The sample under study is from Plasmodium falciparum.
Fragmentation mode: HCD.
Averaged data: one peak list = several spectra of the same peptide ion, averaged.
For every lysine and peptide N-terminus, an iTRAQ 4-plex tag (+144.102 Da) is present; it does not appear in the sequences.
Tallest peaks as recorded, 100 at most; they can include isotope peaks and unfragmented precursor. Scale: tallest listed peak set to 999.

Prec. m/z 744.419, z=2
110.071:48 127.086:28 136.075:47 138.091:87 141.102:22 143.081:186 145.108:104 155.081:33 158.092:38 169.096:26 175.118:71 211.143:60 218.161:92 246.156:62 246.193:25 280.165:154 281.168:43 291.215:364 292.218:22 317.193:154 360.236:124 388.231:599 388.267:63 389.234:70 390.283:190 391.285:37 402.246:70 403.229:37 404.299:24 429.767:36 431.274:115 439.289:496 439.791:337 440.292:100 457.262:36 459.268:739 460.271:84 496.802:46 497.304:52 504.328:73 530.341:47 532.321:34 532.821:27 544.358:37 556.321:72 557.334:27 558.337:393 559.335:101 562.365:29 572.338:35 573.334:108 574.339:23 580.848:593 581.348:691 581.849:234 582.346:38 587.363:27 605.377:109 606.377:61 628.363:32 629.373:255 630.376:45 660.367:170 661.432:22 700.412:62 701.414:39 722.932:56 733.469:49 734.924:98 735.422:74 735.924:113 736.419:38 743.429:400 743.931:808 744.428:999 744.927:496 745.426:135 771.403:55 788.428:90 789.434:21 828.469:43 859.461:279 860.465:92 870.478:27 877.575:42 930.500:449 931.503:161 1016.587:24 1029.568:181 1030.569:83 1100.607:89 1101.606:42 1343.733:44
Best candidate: TAAAVAAQSGILDR
Chance of being right: 0.99
Theoretical neutral mass: 1486.8225 Da
Order not shown by the fragments: G10-I11, L12-D13
What each peak is: y_1 (175.12), y_3 (403.23), y_5 (573.33), y_6 (660.37), y_7 (788.43), y_8 (859.46), y_9 (930.50), y_10 (1029.57), y_11 (1100.61), b_1 (246.16), b_2 (317.19), b_3 (388.23), b_4 (459.27), b_5 (558.34), b_6 (629.37), b_7 (700.41), b_8 (828.47), y_1-NH3 (158.09), y_7-NH3 (771.40), a_1 (218.16), a_3 (360.24), a_4 (431.27), a_5 (530.34), prec(2+) (744.43), int(AA) (143.08), intact tag (145.11), b_3 13C (389.23), b_4 13C (460.27), b_5 13C (559.34), y_5 13C (574.34), b_6 13C (630.38), b_7 13C (701.41), prec(2+) 13C (744.93), prec(2+) 13C2 (745.43), y_7 13C (789.43), y_8 13C (860.47), y_9 13C (931.50), y_10 13C (1030.57), y_11 13C (1101.61)